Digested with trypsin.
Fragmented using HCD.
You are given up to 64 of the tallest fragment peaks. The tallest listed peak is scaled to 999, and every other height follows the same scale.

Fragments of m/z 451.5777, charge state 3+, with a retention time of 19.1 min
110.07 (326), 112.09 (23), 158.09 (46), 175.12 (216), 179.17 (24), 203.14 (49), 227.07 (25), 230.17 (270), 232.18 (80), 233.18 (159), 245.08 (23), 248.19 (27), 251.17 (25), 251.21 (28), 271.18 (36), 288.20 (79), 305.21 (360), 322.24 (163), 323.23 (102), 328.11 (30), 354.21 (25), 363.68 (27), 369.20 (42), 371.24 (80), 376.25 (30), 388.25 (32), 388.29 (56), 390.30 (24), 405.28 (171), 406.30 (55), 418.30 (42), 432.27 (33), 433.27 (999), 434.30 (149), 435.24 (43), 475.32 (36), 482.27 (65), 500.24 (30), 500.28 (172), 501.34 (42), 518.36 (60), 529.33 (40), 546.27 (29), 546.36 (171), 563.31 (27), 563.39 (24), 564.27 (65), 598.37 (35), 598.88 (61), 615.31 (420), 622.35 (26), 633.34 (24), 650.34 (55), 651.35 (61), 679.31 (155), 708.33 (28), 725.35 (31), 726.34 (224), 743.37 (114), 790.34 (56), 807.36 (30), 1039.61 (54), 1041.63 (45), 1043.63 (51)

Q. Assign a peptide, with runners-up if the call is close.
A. (tmtpro)-QLQDEM(ox)LR
Probability correct: 0.99

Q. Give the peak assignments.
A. 433.27 is b1, 615.31 is y5-CH4SO, 305.21 is tag ion, 175.12 is y1, 500.28 is y4-CH4SO, 405.28 is a1, 546.36 is b2, 679.31 is y5, 743.37 is y6-CH4SO, 371.24 is y3-CH4SO, 288.20 is y2, 564.27 is y4, 518.36 is a2, 790.34 is y6-NH3, 158.09 is y1-NH3, 435.24 is y3, 529.33 is b2-NH3, 271.18 is y2-NH3, 807.36 is y6, 546.27 is y4-H2O, 112.09 is R-NH3 immonium

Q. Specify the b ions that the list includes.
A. b1 and b2.